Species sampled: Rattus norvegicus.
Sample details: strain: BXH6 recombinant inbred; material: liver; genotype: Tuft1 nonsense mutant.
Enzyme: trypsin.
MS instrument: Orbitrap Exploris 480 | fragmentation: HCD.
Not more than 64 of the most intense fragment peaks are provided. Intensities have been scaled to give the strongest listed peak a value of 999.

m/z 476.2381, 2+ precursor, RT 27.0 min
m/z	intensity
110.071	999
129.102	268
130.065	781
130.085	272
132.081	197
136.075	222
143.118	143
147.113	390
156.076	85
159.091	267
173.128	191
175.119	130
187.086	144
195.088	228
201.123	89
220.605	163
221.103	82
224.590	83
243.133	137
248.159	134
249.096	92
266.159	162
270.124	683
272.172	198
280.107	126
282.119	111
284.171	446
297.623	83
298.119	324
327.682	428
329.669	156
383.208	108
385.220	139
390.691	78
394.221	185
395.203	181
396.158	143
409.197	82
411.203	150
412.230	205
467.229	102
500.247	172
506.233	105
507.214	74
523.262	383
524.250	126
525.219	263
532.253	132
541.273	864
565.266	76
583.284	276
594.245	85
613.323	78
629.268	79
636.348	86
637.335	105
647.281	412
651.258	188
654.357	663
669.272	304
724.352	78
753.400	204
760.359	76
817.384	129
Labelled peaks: 147.113 = y1 +K, 270.124 = y4++ +NYD, 266.159 = b2 +KH, 129.102 = y1-H2O, 130.085 = y1-NH3, 467.229 = prec-H2O++, 110.071 = imm H, 136.075 = imm Y
Best hit: KHFNYDK
Assignment confidence: tentative, 40%
Alternatives: WQLDAYR (doubtful, 20%); something else (tentative, 40%)
The evidence is split between these peptides.
Observed mass: 950.462 Da